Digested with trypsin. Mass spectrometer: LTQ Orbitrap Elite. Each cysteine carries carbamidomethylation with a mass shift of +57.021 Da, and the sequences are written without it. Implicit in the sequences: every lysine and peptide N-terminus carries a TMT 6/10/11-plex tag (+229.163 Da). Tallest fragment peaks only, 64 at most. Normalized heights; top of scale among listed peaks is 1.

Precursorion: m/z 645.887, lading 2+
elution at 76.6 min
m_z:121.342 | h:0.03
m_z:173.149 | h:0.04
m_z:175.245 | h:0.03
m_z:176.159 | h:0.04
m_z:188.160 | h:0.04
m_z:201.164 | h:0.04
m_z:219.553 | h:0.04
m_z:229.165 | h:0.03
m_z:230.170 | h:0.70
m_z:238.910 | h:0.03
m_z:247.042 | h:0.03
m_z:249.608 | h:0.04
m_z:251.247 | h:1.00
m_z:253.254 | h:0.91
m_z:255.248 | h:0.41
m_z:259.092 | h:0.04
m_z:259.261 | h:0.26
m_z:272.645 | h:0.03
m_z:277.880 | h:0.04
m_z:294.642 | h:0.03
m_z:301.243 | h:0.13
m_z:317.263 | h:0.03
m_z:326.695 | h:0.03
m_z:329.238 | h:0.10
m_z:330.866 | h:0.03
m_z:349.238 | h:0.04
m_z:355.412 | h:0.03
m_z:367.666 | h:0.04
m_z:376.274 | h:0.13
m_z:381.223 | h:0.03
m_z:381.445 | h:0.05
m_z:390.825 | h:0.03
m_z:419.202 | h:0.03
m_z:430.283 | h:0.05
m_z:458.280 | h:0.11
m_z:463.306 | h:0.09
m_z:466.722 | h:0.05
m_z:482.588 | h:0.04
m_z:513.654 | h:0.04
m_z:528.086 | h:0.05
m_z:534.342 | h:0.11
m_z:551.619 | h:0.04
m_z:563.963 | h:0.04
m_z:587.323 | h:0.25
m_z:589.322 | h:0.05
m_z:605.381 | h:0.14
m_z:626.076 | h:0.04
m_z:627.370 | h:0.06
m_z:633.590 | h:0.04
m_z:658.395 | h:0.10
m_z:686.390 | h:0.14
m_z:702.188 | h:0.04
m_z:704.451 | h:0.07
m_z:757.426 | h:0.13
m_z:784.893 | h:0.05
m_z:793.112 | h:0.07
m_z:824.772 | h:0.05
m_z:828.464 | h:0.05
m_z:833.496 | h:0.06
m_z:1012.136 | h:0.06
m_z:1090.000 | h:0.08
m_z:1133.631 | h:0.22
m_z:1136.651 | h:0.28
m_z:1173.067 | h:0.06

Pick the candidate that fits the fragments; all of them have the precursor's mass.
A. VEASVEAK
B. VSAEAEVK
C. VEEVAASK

(C)
For the b and y ions, the match counts are 4 for A, 2 for B and 12 for C.

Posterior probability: 0.99
Peak labels: tag ion (230.170), b3 (587.323), b4 (686.390), y4 (605.381), b5 (757.426), a1 (301.243), y1 (376.274), y3 (534.342), b2 (458.280), a4 (658.395), b1 (329.238), y2 (463.306), y5 (704.451), y6 (833.496), a2 (430.283), b6 (828.464)